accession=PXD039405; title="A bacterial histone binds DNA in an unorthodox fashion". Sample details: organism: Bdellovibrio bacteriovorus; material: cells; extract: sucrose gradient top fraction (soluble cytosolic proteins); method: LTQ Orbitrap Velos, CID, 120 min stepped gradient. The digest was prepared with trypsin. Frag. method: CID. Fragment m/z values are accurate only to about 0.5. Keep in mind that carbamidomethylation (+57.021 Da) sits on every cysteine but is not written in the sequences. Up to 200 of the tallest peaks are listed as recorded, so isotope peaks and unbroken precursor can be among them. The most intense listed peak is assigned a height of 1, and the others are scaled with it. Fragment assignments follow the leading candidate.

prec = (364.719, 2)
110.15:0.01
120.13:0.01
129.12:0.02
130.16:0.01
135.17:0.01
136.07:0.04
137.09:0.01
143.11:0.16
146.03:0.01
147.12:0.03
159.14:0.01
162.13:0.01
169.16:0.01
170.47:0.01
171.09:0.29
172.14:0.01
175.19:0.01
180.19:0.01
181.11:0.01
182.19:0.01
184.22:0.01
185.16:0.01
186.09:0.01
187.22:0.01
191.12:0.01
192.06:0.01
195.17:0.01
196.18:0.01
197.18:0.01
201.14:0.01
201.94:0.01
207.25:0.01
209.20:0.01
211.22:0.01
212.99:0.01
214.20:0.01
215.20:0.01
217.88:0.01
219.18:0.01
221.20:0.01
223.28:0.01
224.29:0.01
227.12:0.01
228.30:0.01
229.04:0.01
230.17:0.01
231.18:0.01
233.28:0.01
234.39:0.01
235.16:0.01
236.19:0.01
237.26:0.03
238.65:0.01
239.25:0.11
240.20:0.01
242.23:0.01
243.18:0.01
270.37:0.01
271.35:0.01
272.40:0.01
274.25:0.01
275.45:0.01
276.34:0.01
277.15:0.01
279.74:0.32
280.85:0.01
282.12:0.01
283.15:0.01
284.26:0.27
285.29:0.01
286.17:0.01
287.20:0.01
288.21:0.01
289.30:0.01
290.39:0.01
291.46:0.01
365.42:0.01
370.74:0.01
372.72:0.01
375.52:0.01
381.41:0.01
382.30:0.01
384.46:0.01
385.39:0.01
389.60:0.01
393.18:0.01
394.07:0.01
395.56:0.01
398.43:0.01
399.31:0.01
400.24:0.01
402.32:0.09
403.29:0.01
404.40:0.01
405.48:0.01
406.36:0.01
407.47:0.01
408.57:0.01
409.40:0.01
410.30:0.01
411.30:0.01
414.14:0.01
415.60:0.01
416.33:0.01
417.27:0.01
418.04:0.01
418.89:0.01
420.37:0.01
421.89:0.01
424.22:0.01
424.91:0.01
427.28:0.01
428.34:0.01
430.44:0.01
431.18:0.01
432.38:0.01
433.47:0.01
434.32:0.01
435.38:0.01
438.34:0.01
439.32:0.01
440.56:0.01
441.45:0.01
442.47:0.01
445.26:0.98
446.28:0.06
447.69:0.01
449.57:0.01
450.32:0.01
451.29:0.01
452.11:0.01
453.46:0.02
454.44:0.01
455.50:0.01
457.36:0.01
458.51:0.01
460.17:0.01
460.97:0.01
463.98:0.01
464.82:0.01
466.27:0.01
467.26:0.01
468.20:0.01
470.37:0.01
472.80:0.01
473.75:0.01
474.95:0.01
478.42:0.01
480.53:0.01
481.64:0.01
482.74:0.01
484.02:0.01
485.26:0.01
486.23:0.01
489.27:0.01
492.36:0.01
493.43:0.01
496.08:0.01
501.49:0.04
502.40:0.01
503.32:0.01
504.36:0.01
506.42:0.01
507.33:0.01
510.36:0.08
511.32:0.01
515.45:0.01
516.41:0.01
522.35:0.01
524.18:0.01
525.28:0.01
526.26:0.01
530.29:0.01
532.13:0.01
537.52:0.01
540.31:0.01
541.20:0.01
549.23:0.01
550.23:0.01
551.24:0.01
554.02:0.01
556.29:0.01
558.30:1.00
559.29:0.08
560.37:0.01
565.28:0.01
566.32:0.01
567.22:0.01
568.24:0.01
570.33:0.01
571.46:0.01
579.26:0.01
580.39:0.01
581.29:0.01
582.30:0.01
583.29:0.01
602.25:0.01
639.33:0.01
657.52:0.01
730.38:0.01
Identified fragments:
- 147.12: y1
- 445.26: y4
- 558.30: y5
- 279.74: y5^2
- 171.09: b2
- 284.26: b3
- 129.12: y1-18
- 143.11: a2
- 446.28: y4 13C
- 559.29: y5 13C
Proposed sequence: AVLPSNK [high]
Theoretical neutral mass: 727.4228 Da
Intensity explained: 71%
Cleavages seen: 3 of 6